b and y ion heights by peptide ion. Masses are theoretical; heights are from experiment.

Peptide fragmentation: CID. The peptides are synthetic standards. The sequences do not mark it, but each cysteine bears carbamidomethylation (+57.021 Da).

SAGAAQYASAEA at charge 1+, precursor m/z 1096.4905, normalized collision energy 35
(611.267,15) y6
(720.331,41) b8
(739.326,6) y7
(807.363,10) b9
(878.400,81) b10
(881.400,4) y9
(938.421,5) y10
(1007.443,100) b11
(1009.458,4) y11

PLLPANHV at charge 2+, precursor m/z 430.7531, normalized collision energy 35
(211.144,57) b2
(255.145,3) y2
(269.143,2) y5(2+)
(324.228,58) b3
(325.685,12) y6(2+)
(369.188,2) y3
(372.214,13) b7(2+)
(382.227,2) y7(2+)
(421.281,31) b4
(440.225,2) y4
(537.278,100) y5
(606.361,2) b6
(650.362,50) y6
(743.420,1) b7
(763.446,4) y7

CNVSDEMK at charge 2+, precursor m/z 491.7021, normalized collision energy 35
(147.113,5) y1
(261.615,2) y4(2+)
(275.081,36) b2
(278.153,27) y2
(354.665,1) y6(2+)
(374.149,40) b3
(407.196,16) y3
(411.687,1) y7(2+)
(461.181,8) b4
(522.223,18) y4
(576.208,13) b5
(609.255,100) y5
(705.251,16) b6
(708.323,72) y6
(822.366,5) y7
(836.291,8) b7

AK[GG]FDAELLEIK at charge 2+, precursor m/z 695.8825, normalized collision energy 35
(260.197,5) y2
(314.182,12) b2
(372.729,2) y6(2+)
(389.239,5) y3
(461.251,11) b3
(502.324,8) y4
(576.278,5) b4
(615.408,8) y5
(647.315,3) b5
(660.364,9) y10(2+)
(744.450,7) y6
(776.357,4) b6
(815.487,14) y7
(889.441,6) b7
(930.514,27) y8
(1002.525,9) b8
(1077.583,100) y9
(1131.568,11) b9
(1244.652,5) b10

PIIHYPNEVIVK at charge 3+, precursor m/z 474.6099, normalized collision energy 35
(147.113,6) y1
(211.144,8) b2
(229.670,1) y4(2+)
(231.147,5) b4(2+)
(246.181,5) y2
(312.679,20) b5(2+)
(324.228,3) b3
(359.265,6) y3
(361.205,3) b6(2+)
(399.740,100) y7(2+)
(418.227,10) b7(2+)
(458.334,13) y4
(461.287,55) b4
(481.271,19) y8(2+)
(482.748,15) b8(2+)
(532.282,19) b9(2+)
(549.801,22) y9(2+)
(587.376,13) y5
(588.824,11) b10(2+)
(606.343,98) y10(2+)
(624.350,39) b5
(638.358,3) b11(2+)
(662.885,51) y11(2+)
(701.419,15) y6
(798.472,63) y7
(835.446,2) b7
(961.535,15) y8
(964.489,4) b8
(1063.557,8) b9
(1176.641,2) b10

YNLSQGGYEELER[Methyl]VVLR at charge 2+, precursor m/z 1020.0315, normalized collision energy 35
(288.203,2) y2
(387.271,21) y3
(391.198,16) b3
(478.230,6) b4
(486.340,33) y4
(514.317,16) y8(2+)
(606.288,6) b5
(656.457,47) y5
(660.370,24) y10(2+)
(663.310,19) b6
(688.880,43) y11(2+)
(717.391,40) y12(2+)
(720.331,17) b7
(777.365,11) b13(2+)
(781.420,34) y13(2+)
(785.499,11) y6
(824.936,57) y14(2+)
(876.434,8) b15(2+)
(881.478,89) y15(2+)
(883.394,25) b8
(898.583,59) y7
(932.976,12) b16(2+)
(938.500,18) y16(2+)
(1012.437,15) b9
(1027.626,18) y8
(1141.480,9) b10
(1156.668,11) y9
(1254.564,18) b11
(1319.732,10) y10
(1376.753,15) y11
(1383.606,24) b12
(1433.775,15) y12
(1553.723,11) b13
(1561.833,7) y13
(1648.865,7) y14
(1652.792,11) b14
(1751.860,18) b15
(1761.949,2) y15
(1864.944,100) b16

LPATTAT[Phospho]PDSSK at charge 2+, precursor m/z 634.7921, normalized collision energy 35
(211.144,11) b2
(234.145,8) y2
(282.181,11) b3
(321.177,25) y3
(357.639,2) y6(2+)
(383.229,9) b4
(393.157,2) y7(2+)
(436.204,16) y4
(443.681,2) y8(2+)
(484.277,15) b5
(494.205,5) y9(2+)
(529.724,63) y10(2+)
(533.257,87) y5
(555.314,18) b6
(578.250,100) y11(2+)
(714.271,11) y6
(736.328,4) b7
(785.308,23) y7
(833.380,2) b8
(886.355,24) y8
(948.407,22) b9
(987.403,19) y9
(1035.439,5) b10
(1058.440,30) y10
(1122.471,10) b11
(1155.493,3) y11

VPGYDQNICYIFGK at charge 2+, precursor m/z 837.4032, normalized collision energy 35
(351.203,11) y3
(417.213,1) b4
(464.287,5) y4
(532.240,6) b5
(627.350,6) y5
(660.299,2) b6
(739.343,1) y12(2+)
(774.342,3) b7
(787.381,100) y6
(887.426,4) b8
(900.465,6) y7
(1014.508,8) y8
(1047.456,4) b9
(1142.566,13) y9
(1210.520,7) b10
(1257.593,15) y10
(1323.604,12) b11
(1420.657,3) y11
(1470.672,6) b12
(1477.678,12) y12
(1527.694,2) b13